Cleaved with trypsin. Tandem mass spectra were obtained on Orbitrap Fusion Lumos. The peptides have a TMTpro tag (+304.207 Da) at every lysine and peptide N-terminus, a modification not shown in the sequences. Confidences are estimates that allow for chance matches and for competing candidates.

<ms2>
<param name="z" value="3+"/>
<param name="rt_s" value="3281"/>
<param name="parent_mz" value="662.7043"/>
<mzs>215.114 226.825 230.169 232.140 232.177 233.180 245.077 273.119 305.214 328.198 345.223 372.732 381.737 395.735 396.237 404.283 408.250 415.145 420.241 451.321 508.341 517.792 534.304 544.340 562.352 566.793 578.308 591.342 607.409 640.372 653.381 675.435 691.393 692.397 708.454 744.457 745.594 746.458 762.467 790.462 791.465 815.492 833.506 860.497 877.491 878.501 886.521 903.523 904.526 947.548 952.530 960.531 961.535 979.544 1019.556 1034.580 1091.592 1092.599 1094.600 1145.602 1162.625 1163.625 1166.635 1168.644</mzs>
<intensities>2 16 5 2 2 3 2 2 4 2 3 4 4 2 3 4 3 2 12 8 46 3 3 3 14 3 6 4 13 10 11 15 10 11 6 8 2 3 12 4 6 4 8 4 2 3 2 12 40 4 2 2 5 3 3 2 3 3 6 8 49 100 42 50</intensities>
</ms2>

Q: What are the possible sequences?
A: VGTISANSDETVGK
Chance of being right: 99%

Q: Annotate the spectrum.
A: 451.32 y1, 508.34 y2, 607.41 y3, 708.45 y4, 952.53 y6, 404.28 b1, 562.35 b3, 675.44 b4, 762.47 b5, 833.51 b6, 947.55 b7, 1034.58 b8, 544.34 b3-H2O, 744.46 b5-H2O, 815.49 b6-H2O, 273.12 int SAN, 305.21 intact tag

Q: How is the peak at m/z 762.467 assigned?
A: The ion b5 accounts for m/z 762.467: the first 5 residues (VGTIS), charge 1+.